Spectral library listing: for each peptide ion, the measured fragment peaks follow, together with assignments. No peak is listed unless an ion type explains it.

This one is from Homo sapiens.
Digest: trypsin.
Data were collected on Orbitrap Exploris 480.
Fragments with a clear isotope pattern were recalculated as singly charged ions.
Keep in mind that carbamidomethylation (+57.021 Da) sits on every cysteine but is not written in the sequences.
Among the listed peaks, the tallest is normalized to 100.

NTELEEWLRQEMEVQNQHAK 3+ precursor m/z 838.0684
188.103 53 a(2)
198.087 28 b(2)-H2O
199.072 17 b(2)-NH3
209.103 12 int HA
215.139 8 int EL-CO
216.098 100 b(2)
218.150 13 y(2)
231.097 12 int TE
243.134 8 int EL
327.130 32 b(3)-H2O
328.113 12 b(3)-NH3
345.140 30 b(3)
355.209 31 y(3)
458.225 9 b(4)
597.311 18 y(5)
708.342 9 y(6)-NH3
725.369 26 y(6)
749.365 26 y(12) 2+
800.054 8 y(19) 3+
805.907 15 y(13) 2+
824.437 18 y(7)
832.063 13 p-H2O 3+
832.396 29 p-NH3 3+
890.429 8 y(14)-NH3 2+
898.947 29 y(14) 2+
953.480 21 y(8)
954.955 9 y(15)-NH3 2+
955.451 12 y(15)-NH3 2+ M+1
963.468 38 y(15) 2+
1018.985 8 y(16)-H2O 2+
1019.482 15 y(16)-NH3 2+
1027.989 74 y(16) 2+
1076.021 10 y(17)-NH3 2+
1084.530 88 y(9)
1140.048 13 y(18)-H2O 2+
1149.052 60 y(18) 2+
1213.568 10 y(10)
Estimated confidence: almost certain